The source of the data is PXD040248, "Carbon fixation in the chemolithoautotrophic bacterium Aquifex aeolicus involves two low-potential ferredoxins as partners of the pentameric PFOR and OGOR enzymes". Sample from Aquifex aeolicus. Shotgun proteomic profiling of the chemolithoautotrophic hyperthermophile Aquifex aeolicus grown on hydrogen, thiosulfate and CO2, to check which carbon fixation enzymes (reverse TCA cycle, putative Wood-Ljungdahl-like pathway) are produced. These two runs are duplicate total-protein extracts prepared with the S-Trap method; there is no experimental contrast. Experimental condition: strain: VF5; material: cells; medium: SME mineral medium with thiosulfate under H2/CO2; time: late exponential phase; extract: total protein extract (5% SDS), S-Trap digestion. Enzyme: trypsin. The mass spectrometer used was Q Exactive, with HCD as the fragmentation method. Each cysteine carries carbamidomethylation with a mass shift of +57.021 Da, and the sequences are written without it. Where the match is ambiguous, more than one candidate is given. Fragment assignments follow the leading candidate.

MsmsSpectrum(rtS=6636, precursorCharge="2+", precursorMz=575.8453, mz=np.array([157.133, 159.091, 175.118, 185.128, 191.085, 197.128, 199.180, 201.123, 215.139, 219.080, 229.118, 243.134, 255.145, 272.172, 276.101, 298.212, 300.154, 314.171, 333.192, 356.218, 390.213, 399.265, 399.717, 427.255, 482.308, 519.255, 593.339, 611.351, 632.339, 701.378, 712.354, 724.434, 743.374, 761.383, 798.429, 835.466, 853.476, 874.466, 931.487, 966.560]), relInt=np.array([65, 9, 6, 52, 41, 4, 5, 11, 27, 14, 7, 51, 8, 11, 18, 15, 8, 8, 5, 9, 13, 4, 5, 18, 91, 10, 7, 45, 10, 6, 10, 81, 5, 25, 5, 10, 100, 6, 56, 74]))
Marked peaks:
y1: 175.118
y2: 272.172
y4: 482.308
y5: 611.351
y6: 724.434
y7: 853.476
y8: 966.560
b2: 185.128
b3: 298.212
b4: 427.255
y2-NH3: 255.145
y5-H2O: 593.339
y7-H2O: 835.466
a2: 157.133
int(IE-CO): 215.139
int(IE): 243.134
int(IIE): 356.218
Candidate peptides:
1) AIIEIEPLPR: high, 99%
Modifications: none
Molecular formula: C53H91N13O15
From protein: Elongation factor G (fusA, O66428)
Taxon: Aquifex aeolicus
Cleavage: one end was not made by the enzyme